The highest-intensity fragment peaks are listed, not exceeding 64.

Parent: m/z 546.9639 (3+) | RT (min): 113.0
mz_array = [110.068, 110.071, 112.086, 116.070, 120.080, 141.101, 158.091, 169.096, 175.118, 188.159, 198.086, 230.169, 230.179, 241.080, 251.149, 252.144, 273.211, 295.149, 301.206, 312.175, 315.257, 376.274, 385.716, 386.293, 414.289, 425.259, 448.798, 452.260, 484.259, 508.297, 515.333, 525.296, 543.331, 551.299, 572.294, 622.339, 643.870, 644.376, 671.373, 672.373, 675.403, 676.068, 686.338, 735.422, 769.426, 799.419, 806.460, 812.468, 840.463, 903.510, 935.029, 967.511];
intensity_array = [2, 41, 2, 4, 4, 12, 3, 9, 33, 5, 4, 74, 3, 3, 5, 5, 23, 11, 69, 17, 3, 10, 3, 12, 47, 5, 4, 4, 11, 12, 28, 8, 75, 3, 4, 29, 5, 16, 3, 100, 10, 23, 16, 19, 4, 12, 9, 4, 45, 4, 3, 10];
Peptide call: (+229.16)-ALEEPALNM(+15.99)LHR
How sure: 99%
Alternative assignments: n/a
PTMs: a TMT 6/10/11-plex tag on the N-terminus and oxidation on M9
Chemical formula: C68[13C]4H120N19[15N]O21S
Mass error: -3.9 ppm
Intensity explained: 88%
Cleavages seen: 11 of 11
Source protein: Interferon-induced GTP-binding protein Mx1 (Mx1, P18588)
Location: 457-468
Species: Rattus norvegicus
Observed mass: 1637.870 Da
Residues the ladder does not order: none
Fragment assignments: 672.37 (b4), 543.33 (b3), 230.17 (cleaved tag), 301.21 (b1), 414.29 (b2), 840.46 (b6), 110.07 (immonium H), 175.12 (y1), 622.34 (y5-CH4SO), 515.33 (a3), 273.21 (a1), 735.42 (y6-CH4SO), 312.18 (y2), 644.38 (a4), 686.34 (y5), 386.29 (a2), 508.30 (y4-CH4SO), 141.10 (PA-CO internal), 799.42 (y6), 295.15 (y2-NH3), 484.26 (y8^2), 967.51 (y8), 806.46 (y7-CH4SO), 169.10 (PA internal), 425.26 (y3), 251.15 (LH internal), 572.29 (y4), 812.47 (a6), 452.26 (y8-CH4SO^2), 903.51 (y8-CH4SO), 769.43 (b5), 158.09 (y1-NH3), 112.09 (immonium R-NH3)

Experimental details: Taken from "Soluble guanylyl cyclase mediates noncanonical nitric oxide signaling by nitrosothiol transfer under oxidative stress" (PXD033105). Species in the dataset: Mus musculus and Rattus norvegicus. Enzyme: trypsin. Spectrometer: Q Exactive HF.